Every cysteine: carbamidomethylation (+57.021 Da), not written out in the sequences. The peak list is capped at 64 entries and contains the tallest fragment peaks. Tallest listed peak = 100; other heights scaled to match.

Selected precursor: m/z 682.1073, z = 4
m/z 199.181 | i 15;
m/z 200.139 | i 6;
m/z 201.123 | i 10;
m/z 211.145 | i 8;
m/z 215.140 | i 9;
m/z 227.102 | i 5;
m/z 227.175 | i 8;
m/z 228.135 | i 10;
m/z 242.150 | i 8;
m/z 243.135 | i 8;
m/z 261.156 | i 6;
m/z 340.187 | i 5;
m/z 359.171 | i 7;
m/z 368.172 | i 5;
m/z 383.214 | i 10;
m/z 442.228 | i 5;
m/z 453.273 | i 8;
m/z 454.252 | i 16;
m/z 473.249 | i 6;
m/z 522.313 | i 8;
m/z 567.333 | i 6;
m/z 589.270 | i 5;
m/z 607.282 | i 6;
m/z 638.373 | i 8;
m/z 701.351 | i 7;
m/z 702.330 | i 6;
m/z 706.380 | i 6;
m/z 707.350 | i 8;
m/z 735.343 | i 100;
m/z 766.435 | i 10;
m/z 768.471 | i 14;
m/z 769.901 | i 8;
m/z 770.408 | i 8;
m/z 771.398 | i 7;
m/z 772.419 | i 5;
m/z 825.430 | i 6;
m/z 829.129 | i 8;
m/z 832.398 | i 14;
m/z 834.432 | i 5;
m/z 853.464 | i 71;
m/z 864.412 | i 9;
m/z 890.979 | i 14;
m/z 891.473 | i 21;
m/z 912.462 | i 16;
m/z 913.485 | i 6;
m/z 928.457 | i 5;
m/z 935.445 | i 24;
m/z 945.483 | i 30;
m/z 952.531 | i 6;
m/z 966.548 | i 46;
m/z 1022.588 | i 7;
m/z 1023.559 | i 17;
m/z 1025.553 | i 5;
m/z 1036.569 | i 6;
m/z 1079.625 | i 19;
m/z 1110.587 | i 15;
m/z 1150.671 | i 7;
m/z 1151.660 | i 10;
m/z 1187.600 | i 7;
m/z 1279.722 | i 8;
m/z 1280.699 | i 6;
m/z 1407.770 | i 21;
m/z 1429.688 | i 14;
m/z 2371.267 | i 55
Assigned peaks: y3 383.214, y4 454.252, y5 567.333, y6 638.373, y7 766.435, y8 853.464, y9 966.548, y10 1079.625, y11 1150.671, y12 1279.722, y14 1407.770, y15 2+ 769.901, y16 2+ 834.432, y17 2+ 890.979, y21 2+ 1110.587, b3 359.171, b5 607.282, b6 735.343, b6 2+ 368.172, b7 832.398, b8 945.483, b8 2+ 473.249, b10 1187.600, y16-H2O 2+ 825.430, b5-H2O 589.270, b8-NH3 928.457, b13-NH3 1429.688, a6 707.350, int. IL-CO 199.181, int. IS 201.123, int. PI 211.145, int. LE-CO 215.140, int. IL 227.175, int. LE 243.135, int. PILE 453.273, y15 2+ isotope 770.408, y17 2+ isotope 891.473
Proposed sequence: SRDFTQPILEMGAEALISQALAAHR (0.99)
Mods: none
Formula: C118H193N35O37S
Precursor mass error: -0.6 ppm
Explained intensity: 68%
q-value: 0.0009
Protein: Armadillo repeat-containing protein 6 (armc6, A0A8M3AQJ2)
Location: 413-437
Species: Danio rerio
Precursor neutral mass: 2724.400 Da

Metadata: Source organism: Danio rerio. Experimental condition: material: regenerating mandible tissue. Protease for the digest: trypsin. Spectrometer: Q Exactive HF. Processing: isotope clusters collapsed and converted to charge 1; other peaks left as measured.